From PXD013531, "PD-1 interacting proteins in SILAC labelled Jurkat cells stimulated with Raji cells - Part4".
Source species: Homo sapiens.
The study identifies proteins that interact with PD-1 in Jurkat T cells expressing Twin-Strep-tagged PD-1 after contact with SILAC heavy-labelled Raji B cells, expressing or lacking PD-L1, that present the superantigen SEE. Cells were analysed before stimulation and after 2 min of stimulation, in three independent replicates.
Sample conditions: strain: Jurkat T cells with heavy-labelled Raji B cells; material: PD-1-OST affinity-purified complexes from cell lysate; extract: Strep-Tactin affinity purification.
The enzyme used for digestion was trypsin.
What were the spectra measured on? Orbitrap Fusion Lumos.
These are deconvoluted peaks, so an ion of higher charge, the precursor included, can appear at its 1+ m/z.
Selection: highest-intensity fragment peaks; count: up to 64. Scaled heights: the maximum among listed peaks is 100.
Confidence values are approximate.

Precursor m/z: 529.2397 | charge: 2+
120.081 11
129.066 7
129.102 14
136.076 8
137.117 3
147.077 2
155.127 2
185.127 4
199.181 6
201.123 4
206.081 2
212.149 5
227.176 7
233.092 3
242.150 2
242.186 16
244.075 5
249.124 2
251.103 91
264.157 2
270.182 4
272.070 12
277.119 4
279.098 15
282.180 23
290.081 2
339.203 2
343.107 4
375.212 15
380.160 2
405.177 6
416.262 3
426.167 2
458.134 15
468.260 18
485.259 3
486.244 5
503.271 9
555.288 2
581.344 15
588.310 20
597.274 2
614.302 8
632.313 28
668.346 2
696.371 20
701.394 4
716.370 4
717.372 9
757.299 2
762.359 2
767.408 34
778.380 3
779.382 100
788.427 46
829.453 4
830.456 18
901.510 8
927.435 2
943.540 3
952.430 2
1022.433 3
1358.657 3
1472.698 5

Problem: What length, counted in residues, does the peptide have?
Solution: Number of residues: 8.

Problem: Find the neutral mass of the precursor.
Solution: With 1.00728 as the proton mass, (m/z − 1.00728) × 2 = 1056.465 Da.

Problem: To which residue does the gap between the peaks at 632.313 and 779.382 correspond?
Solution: The residue mass of phenylalanine (F) is 147.068, which matches the gap of 147.069.

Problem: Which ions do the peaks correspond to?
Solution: 155.13 (y1), 212.15 (y2), 375.21 (y3), 503.27 (y4), 632.31 (y5), 779.38 (y6), 279.10 (b2), 426.17 (b3), 137.12 (y1-H2O), 485.26 (y4-H2O), 486.24 (y4-NH3), 614.30 (y5-H2O), 762.36 (y6-NH3), 251.10 (a2), 249.12 (internal-FE-CO), 277.12 (internal-FE), 405.18 (internal-FEQ), 120.08 (F immonium), 136.08 (Y immonium)

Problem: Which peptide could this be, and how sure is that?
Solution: {"DYFEQYGK[+8.0142]": 0.99}

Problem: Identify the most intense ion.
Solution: Identity of m/z 779.382: y6 - the last 6 residues (FEQYGK), charge 1+.

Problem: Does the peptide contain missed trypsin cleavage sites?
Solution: None present.

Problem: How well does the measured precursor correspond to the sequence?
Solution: The calculated value is m/z 529.2395, and the resulting error is +0.4 ppm.

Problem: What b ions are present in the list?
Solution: b2 and b3.